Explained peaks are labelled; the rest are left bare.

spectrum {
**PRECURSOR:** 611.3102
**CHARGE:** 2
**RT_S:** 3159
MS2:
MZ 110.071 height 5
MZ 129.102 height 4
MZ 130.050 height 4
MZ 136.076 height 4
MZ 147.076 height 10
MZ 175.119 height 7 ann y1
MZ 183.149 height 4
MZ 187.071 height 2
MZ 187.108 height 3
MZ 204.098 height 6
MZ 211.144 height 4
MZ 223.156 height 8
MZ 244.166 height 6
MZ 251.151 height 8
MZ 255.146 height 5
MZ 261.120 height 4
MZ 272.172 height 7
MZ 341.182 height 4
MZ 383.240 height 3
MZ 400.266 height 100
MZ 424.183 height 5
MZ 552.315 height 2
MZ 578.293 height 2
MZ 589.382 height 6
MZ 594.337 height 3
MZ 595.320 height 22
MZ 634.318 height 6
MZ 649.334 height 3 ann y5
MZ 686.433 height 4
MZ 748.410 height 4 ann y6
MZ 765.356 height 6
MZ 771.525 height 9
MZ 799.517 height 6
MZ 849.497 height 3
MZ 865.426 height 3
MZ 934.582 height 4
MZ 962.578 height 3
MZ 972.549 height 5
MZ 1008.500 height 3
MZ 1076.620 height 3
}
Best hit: TGDTVVIMETR
Estimated confidence: toss-up, 60%

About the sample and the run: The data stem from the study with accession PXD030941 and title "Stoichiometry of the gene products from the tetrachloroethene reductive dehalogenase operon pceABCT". The digesting enzyme was trypsin. Recorded on Orbitrap Exploris 480.